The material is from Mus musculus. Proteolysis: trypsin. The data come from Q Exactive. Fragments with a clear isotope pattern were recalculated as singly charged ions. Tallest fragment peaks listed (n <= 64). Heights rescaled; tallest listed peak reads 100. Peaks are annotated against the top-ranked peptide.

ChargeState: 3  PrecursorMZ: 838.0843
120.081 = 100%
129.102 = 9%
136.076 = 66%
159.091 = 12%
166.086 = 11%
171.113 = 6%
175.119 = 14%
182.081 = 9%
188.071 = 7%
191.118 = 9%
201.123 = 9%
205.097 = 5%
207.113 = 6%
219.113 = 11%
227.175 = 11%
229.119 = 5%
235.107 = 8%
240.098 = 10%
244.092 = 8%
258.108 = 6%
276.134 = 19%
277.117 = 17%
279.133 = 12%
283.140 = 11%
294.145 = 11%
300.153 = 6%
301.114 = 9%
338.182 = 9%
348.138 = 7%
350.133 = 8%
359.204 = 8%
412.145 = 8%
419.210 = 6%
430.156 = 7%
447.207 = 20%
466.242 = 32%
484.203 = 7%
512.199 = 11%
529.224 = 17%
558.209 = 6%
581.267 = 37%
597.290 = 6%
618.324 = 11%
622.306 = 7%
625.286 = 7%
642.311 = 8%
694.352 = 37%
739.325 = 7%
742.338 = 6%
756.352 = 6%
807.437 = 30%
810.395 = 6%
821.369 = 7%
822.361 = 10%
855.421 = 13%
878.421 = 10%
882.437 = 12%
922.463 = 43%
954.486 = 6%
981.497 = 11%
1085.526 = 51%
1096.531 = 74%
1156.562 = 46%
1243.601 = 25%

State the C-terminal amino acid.
R (arginine).

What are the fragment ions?
y1 175.119
y2 338.182
y3 466.242
y4 581.267
y5 694.352
y6 807.437
y7 922.463
y8 1085.526
y9 1156.562
b2 219.113
b3 276.134
b6 618.324
b8 882.437
b9 981.497
b10 1096.531
b11 1243.601
b11++ 622.306
a2 191.118
internal-VT 201.123
internal-AY-CO 207.113
internal-IL 227.175
internal-DI 229.119
internal-AY 235.107
internal-DQ 244.092
internal-AYD 350.133
Imm-F 120.081
Imm-Y 136.076

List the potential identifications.
FAGDKVTYVDFLAYDILDQYR
Assignment confidence: firm, 99%
Other contenders: none found